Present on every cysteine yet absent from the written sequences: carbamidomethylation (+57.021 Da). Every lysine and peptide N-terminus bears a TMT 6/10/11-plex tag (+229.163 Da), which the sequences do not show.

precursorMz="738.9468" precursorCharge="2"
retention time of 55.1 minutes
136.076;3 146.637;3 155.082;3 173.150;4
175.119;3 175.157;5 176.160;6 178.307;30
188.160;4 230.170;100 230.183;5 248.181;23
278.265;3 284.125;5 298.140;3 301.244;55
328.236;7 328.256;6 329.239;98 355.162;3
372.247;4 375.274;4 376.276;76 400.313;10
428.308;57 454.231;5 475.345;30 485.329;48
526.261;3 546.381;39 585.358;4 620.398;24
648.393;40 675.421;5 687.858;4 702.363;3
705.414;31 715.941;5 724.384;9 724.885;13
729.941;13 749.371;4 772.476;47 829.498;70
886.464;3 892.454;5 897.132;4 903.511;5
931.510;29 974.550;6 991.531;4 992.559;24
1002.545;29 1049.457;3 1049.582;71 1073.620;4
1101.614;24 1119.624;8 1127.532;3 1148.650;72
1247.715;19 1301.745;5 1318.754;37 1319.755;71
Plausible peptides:
- VVGYGPEAVK (99%)
PTMs: only the fixed ones; Calculated mass: 1475.8754 Da; Precursor error: +2.5 ppm; Backbone bonds with an ion: 9 of 9; Observed mass: 1475.879 Da; Residues whose order the peaks leave open: none
Fragment assignments:
136.076;3 [immonium Y] 146.637;3 [?] 155.082;3 [int. GP] 173.150;4 [?]
175.119;3 [?] 175.157;5 [?] 176.160;6 [?] 178.307;30 [?]
188.160;4 [?] 230.170;100 [whole tag] 230.183;5 [?] 248.181;23 [?]
278.265;3 [?] 284.125;5 [int. GPE] 298.140;3 [int. PEA] 301.244;55 [a1+]
328.236;7 [?] 328.256;6 [?] 329.239;98 [b1+] 355.162;3 [int. GPEA]
372.247;4 [?] 375.274;4 [?] 376.276;76 [y1+] 400.313;10 [a2+]
428.308;57 [b2+] 454.231;5 [?] 475.345;30 [y2+] 485.329;48 [b3+]
526.261;3 [?] 546.381;39 [y3+] 585.358;4 [?] 620.398;24 [a4+]
648.393;40 [b4+] 675.421;5 [y4+] 687.858;4 [?] 702.363;3 [?]
705.414;31 [b5+] 715.941;5 [?] 724.384;9 [?] 724.885;13 [?]
729.941;13 [precursor-H2O++] 749.371;4 [?] 772.476;47 [y5+] 829.498;70 [y6+]
886.464;3 [?] 892.454;5 [?] 897.132;4 [?] 903.511;5 [a7+]
931.510;29 [b7+] 974.550;6 [y7-H2O+] 991.531;4 [?] 992.559;24 [y7+]
1002.545;29 [b8+] 1049.457;3 [?] 1049.582;71 [y8+] 1073.620;4 [a9+]
1101.614;24 [b9+] 1119.624;8 [?] 1127.532;3 [?] 1148.650;72 [y9+]
1247.715;19 [?] 1301.745;5 [?] 1318.754;37 [?] 1319.755;71 [?]

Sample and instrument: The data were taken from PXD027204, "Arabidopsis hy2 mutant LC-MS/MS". The material is from Arabidopsis thaliana. Protease used: trypsin. Spectra were recorded on Orbitrap Fusion Lumos using HCD fragmentation.